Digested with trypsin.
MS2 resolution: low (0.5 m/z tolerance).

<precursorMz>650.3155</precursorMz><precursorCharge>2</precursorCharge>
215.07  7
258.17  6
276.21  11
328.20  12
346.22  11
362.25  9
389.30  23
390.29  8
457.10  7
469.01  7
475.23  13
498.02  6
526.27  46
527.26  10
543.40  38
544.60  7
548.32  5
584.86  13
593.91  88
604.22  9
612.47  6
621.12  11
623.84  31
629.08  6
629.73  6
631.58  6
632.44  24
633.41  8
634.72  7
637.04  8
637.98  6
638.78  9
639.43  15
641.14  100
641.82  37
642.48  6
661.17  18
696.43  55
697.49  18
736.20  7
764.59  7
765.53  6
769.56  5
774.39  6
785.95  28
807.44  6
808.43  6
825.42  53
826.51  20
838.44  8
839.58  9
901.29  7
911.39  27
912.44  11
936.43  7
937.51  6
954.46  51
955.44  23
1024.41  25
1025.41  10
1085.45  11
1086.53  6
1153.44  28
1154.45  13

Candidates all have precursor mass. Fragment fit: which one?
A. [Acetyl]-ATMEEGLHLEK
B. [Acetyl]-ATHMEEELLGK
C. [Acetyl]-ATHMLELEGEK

[Acetyl]-ATMEEGLHLEK, option A. How many b and y ions match? 19 for A, 8 for B and 9 for C.

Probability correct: 0.99
Peaks accounted for:
y_2 276.21
y_3 389.30
y_4 526.27
y_5 639.43
y_6 696.43
y_7 825.42
y_8 954.46
y_9 1085.45
y_9 2+ 543.40
y_10 2+ 593.91
b_2 215.07
b_3 346.22
b_4 475.23
b_5 604.22
b_6 661.17
b_7 774.39
b_8 911.39
b_9 1024.41
b_10 1153.44
y_2-H2O 258.17
y_7-H2O 807.44
y_8-H2O 936.43
y_10-H2O 2+ 584.86
b_3-H2O 328.20
b_4-H2O 457.10
precursor-H2O 2+ 641.14
y_3 isotope 390.29
y_4 isotope 527.26
y_6 isotope 697.49
y_7 isotope 826.51
b_8 isotope 912.44
y_8 isotope 955.44
b_9 isotope 1025.41
y_9 isotope 1086.53
b_10 isotope 1154.45